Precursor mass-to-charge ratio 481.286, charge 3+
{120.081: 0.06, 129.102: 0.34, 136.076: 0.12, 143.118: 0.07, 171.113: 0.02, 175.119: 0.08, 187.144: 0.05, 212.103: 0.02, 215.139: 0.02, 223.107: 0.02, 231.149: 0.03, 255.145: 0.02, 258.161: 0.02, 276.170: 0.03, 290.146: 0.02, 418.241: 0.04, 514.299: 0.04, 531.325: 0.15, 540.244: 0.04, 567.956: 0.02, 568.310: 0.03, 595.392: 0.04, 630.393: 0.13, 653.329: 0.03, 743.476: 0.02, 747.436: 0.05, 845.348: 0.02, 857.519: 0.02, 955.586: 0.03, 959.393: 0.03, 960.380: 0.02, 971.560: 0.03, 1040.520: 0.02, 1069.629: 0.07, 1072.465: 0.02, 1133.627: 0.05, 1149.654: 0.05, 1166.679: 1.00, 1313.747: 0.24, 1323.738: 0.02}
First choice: KFPNFGRPILPR (firm)
Modifications: none; Calculated monoisotopic mass: 1440.8354 Da; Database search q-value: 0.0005; Neutral mass: 1440.836 Da; Order taken from the database: F5-R7, P8-P11
Fragment assignments:
mz,ion
120.081,immonium F
175.119,y(1)
212.103,int(PN)
255.145,y(2)-NH3
258.161,b(2)-H2O
276.170,b(2)
595.392,y(5)
955.586,y(8)
1069.629,y(9)
1149.654,y(10)-NH3
1166.679,y(10)
1313.747,y(11)

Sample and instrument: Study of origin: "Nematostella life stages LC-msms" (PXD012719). Organism of origin: Nematostella vectensis. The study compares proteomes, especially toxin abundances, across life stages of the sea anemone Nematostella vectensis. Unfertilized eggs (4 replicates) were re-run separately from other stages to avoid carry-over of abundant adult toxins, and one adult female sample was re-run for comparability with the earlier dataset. Protease: trypsin. Mass spectrometer used: Q Exactive. Peaks come from MaxQuant's processed lists, in which most multiply charged fragments are given as 1+.